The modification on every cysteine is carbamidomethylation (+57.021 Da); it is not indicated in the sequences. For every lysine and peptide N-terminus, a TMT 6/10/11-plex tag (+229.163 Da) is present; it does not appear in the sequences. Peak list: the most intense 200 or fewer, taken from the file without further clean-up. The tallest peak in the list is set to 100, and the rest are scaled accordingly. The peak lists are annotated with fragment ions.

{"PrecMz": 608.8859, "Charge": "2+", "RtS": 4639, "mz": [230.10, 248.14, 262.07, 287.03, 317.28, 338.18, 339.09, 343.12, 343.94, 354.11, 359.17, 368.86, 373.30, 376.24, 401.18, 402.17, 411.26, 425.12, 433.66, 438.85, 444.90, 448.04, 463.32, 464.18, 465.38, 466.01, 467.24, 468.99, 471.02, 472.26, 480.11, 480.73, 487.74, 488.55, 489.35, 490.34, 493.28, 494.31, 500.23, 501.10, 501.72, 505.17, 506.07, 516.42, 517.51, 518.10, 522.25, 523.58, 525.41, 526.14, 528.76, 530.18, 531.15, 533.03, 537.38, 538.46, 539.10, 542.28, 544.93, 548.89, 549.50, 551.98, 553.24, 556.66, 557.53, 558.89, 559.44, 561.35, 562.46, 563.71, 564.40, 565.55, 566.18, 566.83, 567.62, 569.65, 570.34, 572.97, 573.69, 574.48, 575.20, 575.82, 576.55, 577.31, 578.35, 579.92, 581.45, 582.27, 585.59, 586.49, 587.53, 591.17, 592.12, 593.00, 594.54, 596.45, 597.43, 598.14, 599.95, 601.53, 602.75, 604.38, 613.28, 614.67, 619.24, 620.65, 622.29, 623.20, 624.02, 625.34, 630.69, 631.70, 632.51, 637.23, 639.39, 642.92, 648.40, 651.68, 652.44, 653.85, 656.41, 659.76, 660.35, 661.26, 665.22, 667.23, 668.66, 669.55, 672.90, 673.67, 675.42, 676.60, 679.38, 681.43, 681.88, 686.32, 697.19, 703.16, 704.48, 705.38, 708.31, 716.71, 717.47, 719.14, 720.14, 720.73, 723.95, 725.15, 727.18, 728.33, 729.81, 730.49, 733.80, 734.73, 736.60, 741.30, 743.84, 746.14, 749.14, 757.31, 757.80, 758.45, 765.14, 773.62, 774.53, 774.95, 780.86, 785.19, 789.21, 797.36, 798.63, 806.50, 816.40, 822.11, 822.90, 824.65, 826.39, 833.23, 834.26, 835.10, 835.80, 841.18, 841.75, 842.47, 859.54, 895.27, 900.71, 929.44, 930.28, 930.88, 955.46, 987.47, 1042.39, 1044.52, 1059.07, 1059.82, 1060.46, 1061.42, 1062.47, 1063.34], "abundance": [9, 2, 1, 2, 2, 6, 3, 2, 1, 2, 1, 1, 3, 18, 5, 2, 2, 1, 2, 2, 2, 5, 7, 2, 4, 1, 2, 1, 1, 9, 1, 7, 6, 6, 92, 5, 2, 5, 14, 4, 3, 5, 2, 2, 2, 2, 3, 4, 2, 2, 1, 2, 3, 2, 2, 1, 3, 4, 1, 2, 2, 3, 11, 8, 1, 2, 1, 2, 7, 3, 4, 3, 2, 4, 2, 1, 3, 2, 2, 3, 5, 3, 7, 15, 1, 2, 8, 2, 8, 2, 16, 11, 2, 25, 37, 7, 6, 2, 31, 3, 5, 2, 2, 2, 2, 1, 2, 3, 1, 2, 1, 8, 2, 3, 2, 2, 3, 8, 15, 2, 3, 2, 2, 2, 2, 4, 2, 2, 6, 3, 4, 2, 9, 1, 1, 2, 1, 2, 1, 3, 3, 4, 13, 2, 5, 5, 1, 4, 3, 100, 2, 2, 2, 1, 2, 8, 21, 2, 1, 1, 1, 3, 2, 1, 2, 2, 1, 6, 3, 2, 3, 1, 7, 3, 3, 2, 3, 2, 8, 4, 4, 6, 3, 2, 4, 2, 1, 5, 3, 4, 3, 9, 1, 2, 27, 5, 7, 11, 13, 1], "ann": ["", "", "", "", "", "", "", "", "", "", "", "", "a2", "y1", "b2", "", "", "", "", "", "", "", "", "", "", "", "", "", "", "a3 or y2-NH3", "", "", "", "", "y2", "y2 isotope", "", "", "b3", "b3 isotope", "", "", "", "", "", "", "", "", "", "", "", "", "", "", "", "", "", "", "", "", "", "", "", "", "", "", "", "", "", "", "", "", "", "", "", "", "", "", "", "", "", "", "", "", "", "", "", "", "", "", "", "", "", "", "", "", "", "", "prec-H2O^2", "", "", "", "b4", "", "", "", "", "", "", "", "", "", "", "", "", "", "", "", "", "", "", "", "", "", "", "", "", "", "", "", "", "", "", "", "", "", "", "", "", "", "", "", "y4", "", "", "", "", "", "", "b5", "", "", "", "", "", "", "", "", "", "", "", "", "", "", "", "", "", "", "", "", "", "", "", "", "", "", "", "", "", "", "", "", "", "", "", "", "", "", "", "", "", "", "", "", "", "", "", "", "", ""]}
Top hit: GNVLDIK [85%]
Formula: C49[13C]8H99N11[15N]2O15
Theoretical neutral mass: 1215.7593 Da
Error: -1.7 ppm
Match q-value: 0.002

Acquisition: Material from Mus musculus was analysed. Recorded for this sample: strain: C57BL/6J background; material: hippocampus; time: postnatal day 20; extract: total proteome (phospho-enrichment flow-through), high-pH reversed-phase fraction; tmt mix: 5 control and 5 Ndr1/2 double knockout hippocampi; fraction: high-pH fraction 4. For digestion, trypsin was used. For these measurements the instrument was Orbitrap Eclipse and fragmentation was done by CID. MS2 resolution: low (0.5 m/z tolerance).